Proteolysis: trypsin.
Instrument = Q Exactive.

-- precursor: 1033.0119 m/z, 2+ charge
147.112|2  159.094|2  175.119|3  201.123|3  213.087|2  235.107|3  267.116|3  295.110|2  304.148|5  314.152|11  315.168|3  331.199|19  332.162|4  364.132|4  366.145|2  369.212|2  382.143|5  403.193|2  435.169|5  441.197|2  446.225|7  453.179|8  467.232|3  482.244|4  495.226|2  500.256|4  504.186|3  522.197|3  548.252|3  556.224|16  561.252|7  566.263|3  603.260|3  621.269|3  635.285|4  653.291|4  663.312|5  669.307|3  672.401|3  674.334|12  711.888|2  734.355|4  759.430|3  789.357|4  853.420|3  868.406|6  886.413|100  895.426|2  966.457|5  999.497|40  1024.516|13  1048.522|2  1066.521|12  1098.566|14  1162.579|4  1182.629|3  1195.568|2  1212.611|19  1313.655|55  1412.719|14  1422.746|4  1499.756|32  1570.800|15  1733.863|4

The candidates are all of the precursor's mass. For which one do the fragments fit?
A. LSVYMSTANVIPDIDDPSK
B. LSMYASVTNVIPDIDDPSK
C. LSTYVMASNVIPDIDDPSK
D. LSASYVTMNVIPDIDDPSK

(B)

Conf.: confident
Peak assignments:
147.112 → y1
331.199 → y3
446.225 → y4
561.252 → y5
674.334 → y6
789.357 → y7
886.413 → y8
999.497 → y9
500.256 → y9++
1098.566 → y10
1212.611 → y11
1313.655 → y12
1412.719 → y13
1499.756 → y14
1570.800 → y15
1733.863 → y16
201.123 → b2
332.162 → b3
495.226 → b4
566.263 → b5
653.291 → b6
853.420 → b8
1066.521 → b10
868.406 → y8-H2O
1195.568 → y11-NH3
314.152 → b3-H2O
548.252 → b5-H2O
635.285 → b6-H2O
734.355 → b7-H2O
1048.522 → b10-H2O
1162.579 → b11-NH3
467.232 → a4
213.087 → internal-PD
235.107 → internal-YA
267.116 → internal-MY-CO
295.110 → internal-MY
315.168 → internal-VTN
364.132 → internal-SMY-H2O
366.145 → internal-MYA
382.143 → internal-SMY
441.197 → internal-PDID
453.179 → internal-SMYA
556.224 → internal-PDIDD